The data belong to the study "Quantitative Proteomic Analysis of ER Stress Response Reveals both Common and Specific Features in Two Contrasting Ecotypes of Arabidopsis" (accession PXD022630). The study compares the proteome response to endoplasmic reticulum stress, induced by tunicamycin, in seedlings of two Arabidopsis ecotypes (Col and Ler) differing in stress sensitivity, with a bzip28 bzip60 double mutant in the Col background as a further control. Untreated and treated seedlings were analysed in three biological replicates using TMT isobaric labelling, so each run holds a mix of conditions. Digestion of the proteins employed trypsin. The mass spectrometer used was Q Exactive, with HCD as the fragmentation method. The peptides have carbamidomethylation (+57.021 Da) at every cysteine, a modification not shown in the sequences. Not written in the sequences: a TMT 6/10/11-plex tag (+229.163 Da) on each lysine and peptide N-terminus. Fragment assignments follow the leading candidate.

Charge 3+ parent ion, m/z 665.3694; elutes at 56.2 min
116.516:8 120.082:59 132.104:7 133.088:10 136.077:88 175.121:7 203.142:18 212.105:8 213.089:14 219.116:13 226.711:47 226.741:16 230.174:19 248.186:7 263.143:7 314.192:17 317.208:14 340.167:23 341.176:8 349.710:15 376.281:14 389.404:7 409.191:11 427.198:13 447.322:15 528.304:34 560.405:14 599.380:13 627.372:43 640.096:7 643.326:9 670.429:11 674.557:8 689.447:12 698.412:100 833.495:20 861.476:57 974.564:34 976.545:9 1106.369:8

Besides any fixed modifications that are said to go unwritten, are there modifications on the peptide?
No, none.

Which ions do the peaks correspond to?
- y1+ +L, 132.104
- y2+ +A, 203.142
- b1+ +S, 317.208
- b3+ +PN, 528.304
- b4+ +V, 627.372
- b5+ +A, 698.412
- b6+ +Y, 861.476
- b7+ +L, 974.564
- a4+, 599.380
- internal-PN, 212.105
- internal-FA, 219.116
- internal-PGGQ, 340.167
- internal-PGGQS, 427.198
- imm(F), 120.082
- imm(Y), 136.077
- whole tag, 230.174
- internal-PGGQ isotope, 341.176

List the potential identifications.
SPNVAYLPGGQSMLFAL [99%]

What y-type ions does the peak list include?
y1 and y2.

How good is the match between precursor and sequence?
The deviation from the calculated m/z of 665.3588 is +15.9 ppm.